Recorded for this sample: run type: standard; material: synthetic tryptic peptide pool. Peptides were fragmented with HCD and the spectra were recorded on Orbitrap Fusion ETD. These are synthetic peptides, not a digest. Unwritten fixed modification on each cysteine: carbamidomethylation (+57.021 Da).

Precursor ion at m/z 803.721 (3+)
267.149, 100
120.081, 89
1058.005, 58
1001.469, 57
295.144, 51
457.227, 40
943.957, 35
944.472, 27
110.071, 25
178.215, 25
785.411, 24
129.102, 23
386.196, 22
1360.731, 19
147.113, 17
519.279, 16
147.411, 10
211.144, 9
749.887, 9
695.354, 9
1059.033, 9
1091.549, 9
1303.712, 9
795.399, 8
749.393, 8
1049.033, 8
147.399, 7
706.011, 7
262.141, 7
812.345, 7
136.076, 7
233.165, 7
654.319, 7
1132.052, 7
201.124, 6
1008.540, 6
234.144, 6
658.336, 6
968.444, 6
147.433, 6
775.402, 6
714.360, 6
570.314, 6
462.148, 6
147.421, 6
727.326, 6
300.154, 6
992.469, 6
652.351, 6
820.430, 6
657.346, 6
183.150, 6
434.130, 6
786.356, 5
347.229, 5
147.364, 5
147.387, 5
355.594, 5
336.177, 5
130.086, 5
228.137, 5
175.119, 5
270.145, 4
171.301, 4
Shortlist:
  FFIDSCAAHGPPTFVKDSAVDK 99%
Chemical formula: C109H161N27O33S | Monoisotopic mass: 2408.1471 Da | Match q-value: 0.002 | Measured neutral mass: 2408.141 Da
Ion assignments:
  110.071 immonium H
  120.081 immonium F
  129.102 y1-H2O
  130.086 y1-NH3
  147.113 y1
  262.141 y2
  267.149 a2
  295.144 b2
  434.130 DSCA internal
  519.279 y5
  652.351 y12 2+
  749.393 y14 2+
  749.887 y14 2+ iso1
  820.430 y16 2+
  943.957 y18 2+
  944.472 y18 2+ iso1
  992.469 y19-H2O 2+
  1001.469 y19 2+
  1008.540 y9
  1049.033 y20-H2O 2+
  1058.005 y20 2+
  1132.052 b21 2+
  1303.712 y12
  1360.731 y13